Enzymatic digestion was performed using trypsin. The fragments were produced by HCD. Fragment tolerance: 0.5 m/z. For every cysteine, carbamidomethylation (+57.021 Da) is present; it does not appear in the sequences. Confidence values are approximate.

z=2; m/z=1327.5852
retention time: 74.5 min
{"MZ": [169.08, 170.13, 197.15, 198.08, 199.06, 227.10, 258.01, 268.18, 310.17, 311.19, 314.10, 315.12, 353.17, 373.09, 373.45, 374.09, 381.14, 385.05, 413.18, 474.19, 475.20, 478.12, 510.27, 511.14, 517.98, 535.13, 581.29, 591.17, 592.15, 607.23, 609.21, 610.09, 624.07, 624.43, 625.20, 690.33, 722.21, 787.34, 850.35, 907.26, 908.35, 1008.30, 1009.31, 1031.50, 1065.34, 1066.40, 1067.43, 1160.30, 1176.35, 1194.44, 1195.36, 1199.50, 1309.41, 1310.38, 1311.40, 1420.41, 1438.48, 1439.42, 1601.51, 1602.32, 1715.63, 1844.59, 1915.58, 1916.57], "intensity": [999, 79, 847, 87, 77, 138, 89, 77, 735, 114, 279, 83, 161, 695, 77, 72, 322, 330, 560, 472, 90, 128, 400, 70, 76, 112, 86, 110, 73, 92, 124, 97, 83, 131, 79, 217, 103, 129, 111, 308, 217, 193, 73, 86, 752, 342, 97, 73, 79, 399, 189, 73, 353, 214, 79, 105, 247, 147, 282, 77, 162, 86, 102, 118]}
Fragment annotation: 373.09: y3; 474.19: y4; 690.33: y6; 850.35: y7; 907.26: y8; 1008.30: y9; 1065.34: y10; 1194.44: y11; 1309.41: y12; 1438.48: y13; 1601.51: y14; 1715.63: y15; 1844.59: y16; 1915.58: y17; 258.01: y2-H2O; 1176.35: y11-H2O; 1420.41: y13-H2O; 609.21: b6-NH3; 1199.50: b11-NH3; 475.20: y4 isotope; 908.35: y8 isotope; 1009.31: y9 isotope; 1066.40: y10 isotope; 1195.36: y11 isotope; 1310.38: y12 isotope; 1439.42: y13 isotope; 1602.32: y14 isotope; 1916.57: y17 isotope
Peptide candidates:
1. CGLVPVLAENYEN(+0.98)EGTGCTDTPEK (95%)
Monoisotopic mass: 2653.1524 Da; Intensity explained: 47%